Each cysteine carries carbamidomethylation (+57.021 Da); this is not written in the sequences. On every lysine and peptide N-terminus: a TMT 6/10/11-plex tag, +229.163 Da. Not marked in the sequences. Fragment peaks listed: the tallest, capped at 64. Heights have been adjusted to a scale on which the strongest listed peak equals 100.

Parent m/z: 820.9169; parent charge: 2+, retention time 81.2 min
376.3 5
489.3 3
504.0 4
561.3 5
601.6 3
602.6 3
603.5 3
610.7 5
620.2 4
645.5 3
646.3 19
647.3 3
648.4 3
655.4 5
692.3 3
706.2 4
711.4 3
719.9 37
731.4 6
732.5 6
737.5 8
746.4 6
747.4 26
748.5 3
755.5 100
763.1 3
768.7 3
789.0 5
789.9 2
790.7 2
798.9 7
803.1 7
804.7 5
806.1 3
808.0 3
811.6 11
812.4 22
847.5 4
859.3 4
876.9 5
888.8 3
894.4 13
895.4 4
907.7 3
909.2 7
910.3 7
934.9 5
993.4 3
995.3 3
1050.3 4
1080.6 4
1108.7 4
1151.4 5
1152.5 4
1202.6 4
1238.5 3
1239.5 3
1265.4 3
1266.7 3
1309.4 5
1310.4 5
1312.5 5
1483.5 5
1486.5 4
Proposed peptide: VTMSVSTDTSAEAL 99%
Molecular formula: C65[13C]4H118N15[15N]O27S
Monoisotopic mass: 1639.8178 Da
Precursor error: +0.9 ppm
Matched intensity: 17%
Order taken from the database: T2-M3, S6-S10, A11-L14
Peaks accounted for:
m/z 894.4: y9
m/z 993.4: y10
m/z 1312.5: y13
m/z 561.3: b3
m/z 648.4: b4
m/z 747.4: b5
m/z 1238.5: b10
m/z 620.2: a4
m/z 811.6: prec-H2O++
m/z 748.5: b5 isotope
m/z 895.4: y9 isotope

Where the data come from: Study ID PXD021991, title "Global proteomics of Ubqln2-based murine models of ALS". Species listed for the study: Homo sapiens and Mus musculus. Recorded for this sample: material: hippocampus; tmt channels: Ubqln2 knockout and wild type littermates mixed; method: TMT10-plex SPS-MS3, Orbitrap Fusion; fraction: 1. Digestion protease: trypsin. Fragmentation: CID. MS2 resolution: low (0.5 m/z tolerance).